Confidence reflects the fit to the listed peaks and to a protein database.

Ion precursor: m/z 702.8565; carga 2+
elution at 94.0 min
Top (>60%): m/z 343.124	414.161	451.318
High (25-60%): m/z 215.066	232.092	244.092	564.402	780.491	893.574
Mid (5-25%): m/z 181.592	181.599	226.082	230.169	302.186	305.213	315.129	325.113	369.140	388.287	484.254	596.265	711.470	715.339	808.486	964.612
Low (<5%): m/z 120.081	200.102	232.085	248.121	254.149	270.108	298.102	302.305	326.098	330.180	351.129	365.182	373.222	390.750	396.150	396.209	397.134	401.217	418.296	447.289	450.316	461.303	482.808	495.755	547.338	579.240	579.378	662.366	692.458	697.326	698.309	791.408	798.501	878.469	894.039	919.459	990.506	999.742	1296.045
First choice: [Acetyl]-GDQALS[Phospho]FLK[TMTpro], 99%
Precursor error: -2.7 ppm; Intensity explained: 69%; Backbone bonds with an ion: 7 of 8; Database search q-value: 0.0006; From protein: ADP/ATP translocase 1 (Slc25a4, P48962); Taxon: Mus musculus
Annotation: [(451.318, "y(1)"), (343.124, "b(3)"), (414.161, "b(4)"), (564.402, "y(2)"), (893.574, "y(5)-98"), (215.066, "b(2)"), (244.092, "int. DQ"), (780.491, "y(4)-98"), (711.470, "y(3)"), (964.612, "y(6)-98"), (325.113, "b(3)-18"), (315.129, "a(3)"), (305.213, "tag ion"), (596.265, "b(6)-98"), (397.134, "b(4)-17"), (390.750, "y(4)-98^2"), (878.469, "y(4)"), (120.081, "imm(F)"), (396.150, "b(4)-18"), (482.808, "y(6)-98^2"), (447.289, "y(5)-98^2"), (200.102, "int. QA"), (326.098, "b(3)-17")]
Looks chimeric with: [TMTpro]-IEDEQALALQLQK[TMTpro]/3 at m/z 703.08, with b(2) 547.338, y(2) 579.378, b(3) 662.366, y(3) 692.458, b(4) 791.408, b(6) 990.506

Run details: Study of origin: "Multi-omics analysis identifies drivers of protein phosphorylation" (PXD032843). Sampled organism(s): Mus musculus. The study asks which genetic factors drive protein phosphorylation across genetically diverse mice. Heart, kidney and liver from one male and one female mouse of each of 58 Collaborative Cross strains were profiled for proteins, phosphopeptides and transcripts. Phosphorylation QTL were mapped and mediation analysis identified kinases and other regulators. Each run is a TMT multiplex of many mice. Sample details: strain: Collaborative Cross strains (mixed in multiplex); material: heart; treatment: fasted 6 hours; extract: Fe-NTA phosphopeptide enrichment; multiplexed samples: male and female mice of 58 Collaborative Cross strains plus pooled reference. The proteins were cleaved with trypsin. The technique used to fragment the peptides was HCD.